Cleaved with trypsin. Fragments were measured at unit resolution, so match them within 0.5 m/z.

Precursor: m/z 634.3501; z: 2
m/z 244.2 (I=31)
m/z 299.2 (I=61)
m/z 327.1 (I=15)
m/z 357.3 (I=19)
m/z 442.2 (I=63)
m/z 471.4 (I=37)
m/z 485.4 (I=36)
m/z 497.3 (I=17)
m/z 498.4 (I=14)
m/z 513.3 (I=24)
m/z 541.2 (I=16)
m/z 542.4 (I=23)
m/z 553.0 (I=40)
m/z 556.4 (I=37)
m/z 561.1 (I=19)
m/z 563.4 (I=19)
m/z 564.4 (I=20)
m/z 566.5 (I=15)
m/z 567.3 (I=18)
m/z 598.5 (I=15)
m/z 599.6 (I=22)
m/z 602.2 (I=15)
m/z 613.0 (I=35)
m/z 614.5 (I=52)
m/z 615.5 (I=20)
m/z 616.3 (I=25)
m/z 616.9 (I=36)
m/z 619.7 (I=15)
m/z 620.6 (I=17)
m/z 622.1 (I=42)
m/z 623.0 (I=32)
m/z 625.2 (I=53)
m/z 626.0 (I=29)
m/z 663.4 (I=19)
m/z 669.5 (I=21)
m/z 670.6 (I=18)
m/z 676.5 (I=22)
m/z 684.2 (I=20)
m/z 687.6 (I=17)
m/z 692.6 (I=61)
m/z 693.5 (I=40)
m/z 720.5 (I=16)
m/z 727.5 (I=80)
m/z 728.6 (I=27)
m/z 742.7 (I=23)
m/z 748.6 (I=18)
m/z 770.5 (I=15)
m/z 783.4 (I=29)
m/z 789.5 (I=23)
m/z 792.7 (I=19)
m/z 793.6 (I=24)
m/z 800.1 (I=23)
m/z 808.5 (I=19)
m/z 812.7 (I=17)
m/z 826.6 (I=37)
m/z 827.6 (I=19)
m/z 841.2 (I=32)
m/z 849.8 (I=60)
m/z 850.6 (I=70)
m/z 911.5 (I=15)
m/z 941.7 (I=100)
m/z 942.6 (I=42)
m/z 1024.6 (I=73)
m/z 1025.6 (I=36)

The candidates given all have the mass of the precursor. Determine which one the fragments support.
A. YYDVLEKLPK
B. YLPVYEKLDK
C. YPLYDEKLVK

A

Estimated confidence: 99%
Explained peaks:
941.7,y8
727.5,y6
1024.6,b8
442.2,b3
299.2,a2
625.2,precursor-H2O^2+
614.5,y5
942.6,y8 isotope
553.0,y9^2+
826.6,y7
471.4,y8^2+
1025.6,b8 isotope
485.4,y4
244.2,y2
783.4,b6
728.6,y6 isotope
513.3,a4
615.5,y5 isotope
357.3,y3
827.6,y7 isotope
541.2,b4
327.1,b2
911.5,b7